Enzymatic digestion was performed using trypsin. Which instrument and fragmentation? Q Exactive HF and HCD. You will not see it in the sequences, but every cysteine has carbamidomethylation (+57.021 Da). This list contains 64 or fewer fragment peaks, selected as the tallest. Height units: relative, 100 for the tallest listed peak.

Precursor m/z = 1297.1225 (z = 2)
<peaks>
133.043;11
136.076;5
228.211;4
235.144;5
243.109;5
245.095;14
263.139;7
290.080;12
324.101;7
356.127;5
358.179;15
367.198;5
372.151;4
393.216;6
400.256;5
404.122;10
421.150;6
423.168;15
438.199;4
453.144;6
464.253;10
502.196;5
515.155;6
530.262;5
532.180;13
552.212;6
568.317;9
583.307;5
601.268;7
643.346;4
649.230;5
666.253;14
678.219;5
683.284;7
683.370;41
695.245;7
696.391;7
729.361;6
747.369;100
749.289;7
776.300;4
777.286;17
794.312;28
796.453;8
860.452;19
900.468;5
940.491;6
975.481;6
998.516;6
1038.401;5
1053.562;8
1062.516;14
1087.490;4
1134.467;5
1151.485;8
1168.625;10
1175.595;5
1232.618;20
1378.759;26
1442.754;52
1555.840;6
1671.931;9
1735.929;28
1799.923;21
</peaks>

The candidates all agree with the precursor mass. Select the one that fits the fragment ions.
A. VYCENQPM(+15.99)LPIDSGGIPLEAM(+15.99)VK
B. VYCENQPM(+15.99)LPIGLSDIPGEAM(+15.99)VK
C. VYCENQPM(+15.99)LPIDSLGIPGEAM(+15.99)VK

(B)
How many b and y ions match? 14 for A, 19 for B and 16 for C.

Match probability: 0.99
What each peak is:
| m/z | ion |
|---|---|
| 133.043 | imm(C(cam)) |
| 136.076 | imm(Y) |
| 235.144 | a2 |
| 243.109 | internal NQ |
| 245.095 | internal PM(+15.99) |
| 263.139 | b2 |
| 290.080 | internal CE |
| 324.101 | internal YC |
| 358.179 | internal PM(+15.99)L |
| 372.151 | internal ENQ |
| 393.216 | y3 |
| 400.256 | y4-CH4SO |
| 404.122 | internal CEN |
| 423.168 | b3 |
| 453.144 | internal YCE |
| 464.253 | y4 |
| 502.196 | internal PGEAM(+15.99) |
| 532.180 | internal CENQ |
| 552.212 | b4 |
| 568.317 | internal PM(+15.99)LPI |
| 583.307 | internal PIGLSD |
| 601.268 | internal PGEAM(+15.99)V |
| 649.230 | b5-NH3 |
| 666.253 | b5 |
| 683.370 | y7-CH4SO |
| 729.361 | y7-H2O |
| 747.369 | y7 |
| 776.300 | b6-H2O |
| 777.286 | b6-NH3 |
| 794.312 | b6 |
| 796.453 | y8-CH4SO |
| 860.452 | y8 |
| 900.468 | y17^2+ |
| 975.481 | y9 |
| 998.516 | y10-CH4SO |
| 1038.401 | b8 |
| 1062.516 | y10 |
| 1087.490 | b9-CH4SO |
| 1134.467 | b9-NH3 |
| 1151.485 | b9 |
| 1168.625 | y12-CH4SO |
| 1175.595 | y11 |
| 1232.618 | y12 |
| 1378.759 | y14-CH4SO |
| 1442.754 | y14 |
| 1555.840 | y15 |
| 1735.929 | y17-CH4SO |
| 1799.923 | y17 |